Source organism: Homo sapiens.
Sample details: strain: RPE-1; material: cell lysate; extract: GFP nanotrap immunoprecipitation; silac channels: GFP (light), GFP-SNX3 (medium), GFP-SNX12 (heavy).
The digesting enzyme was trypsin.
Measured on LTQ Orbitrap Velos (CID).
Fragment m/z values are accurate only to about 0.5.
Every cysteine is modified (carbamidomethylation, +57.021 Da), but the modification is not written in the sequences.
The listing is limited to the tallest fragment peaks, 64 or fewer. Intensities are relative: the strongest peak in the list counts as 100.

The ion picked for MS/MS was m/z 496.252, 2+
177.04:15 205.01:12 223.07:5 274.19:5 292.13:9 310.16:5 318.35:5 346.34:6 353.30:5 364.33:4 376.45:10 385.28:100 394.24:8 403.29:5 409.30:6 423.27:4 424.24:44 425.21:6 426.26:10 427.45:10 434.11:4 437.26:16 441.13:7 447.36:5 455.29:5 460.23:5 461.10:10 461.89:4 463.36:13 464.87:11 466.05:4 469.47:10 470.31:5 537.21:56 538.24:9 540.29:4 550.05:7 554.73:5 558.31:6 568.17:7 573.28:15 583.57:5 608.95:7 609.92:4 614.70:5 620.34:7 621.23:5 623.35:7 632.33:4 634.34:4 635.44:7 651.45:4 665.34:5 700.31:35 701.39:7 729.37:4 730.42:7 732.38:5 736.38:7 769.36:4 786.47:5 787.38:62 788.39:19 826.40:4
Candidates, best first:
1) GFSYLNER(+6.02) [0.99]
Elemental formula: C38[13C]6H64N12O14 | Theoretical neutral mass: 990.4866 Da | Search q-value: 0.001 | From protein: Rapamycin-insensitive companion of mTOR (RICTOR, Q6R327) | Location: 814-821 | Neutral mass: 990.489 Da | Residues whose order the peaks leave open: G1-F2, E7-R8
Matched peaks:
ion	m/z
a2	177.04
b2	205.01
b3 or y2-H2O	292.13
y2	310.16
y6-H2O^2+	385.28
y3	424.24
y3 13C	425.21
b4-H2O	437.26
y4	537.21
y4 13C	538.24
b5	568.17
y5	700.31
y5 13C	701.39
y6-H2O	769.36
y6	787.38
y6 13C	788.39